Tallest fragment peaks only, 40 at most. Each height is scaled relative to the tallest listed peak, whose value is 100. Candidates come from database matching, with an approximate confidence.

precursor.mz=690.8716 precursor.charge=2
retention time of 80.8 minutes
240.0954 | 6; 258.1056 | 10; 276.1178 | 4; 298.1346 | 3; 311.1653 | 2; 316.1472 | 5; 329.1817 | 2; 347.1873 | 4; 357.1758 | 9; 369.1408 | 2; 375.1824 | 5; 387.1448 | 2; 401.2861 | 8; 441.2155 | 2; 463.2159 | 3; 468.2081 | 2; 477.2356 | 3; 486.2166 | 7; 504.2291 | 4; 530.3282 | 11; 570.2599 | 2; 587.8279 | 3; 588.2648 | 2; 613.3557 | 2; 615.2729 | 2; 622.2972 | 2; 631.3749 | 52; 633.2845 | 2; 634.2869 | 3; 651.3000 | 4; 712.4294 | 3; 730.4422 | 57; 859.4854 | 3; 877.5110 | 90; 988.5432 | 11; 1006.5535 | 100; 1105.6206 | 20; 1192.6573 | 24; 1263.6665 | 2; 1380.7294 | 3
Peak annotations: y(3) (401.2861), y(4) (530.3282), y(5) (631.3749), y(6) (730.4422), y(7) (877.5110), y(8) (1006.5535), y(9) (1105.6206), y(10) (1192.6573), b(3) (276.1178), b(4) (375.1824), b(5) (504.2291), b(6) (651.3000), y(6)-H2O (712.4294), y(8)-H2O (988.5432), y(10)-H2O^2+ (587.8279), b(3)-H2O (258.1056), b(4)-H2O (357.1758), b(5)-H2O (486.2166), b(6)-H2O (633.2845), p (1380.7294), int SVE (316.1472), int SVEF (463.2159), int EFVT (477.2356)
Sequence: STSVEFVTELLR
Estimated probability: 99%
Could also be: none
Modifications: none
Elemental formula: C61H101N15O21
Precursor mass error: -0.7 ppm
Explained intensity: 91%
Cleavages seen: 8 of 11
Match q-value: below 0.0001

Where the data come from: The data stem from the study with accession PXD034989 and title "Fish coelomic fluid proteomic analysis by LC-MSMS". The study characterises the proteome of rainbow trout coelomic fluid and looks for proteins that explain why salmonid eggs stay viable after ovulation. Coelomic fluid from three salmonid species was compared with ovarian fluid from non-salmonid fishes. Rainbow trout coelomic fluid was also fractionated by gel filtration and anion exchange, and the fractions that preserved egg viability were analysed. Cleavage enzyme: trypsin. Acquired on timsTOF Pro.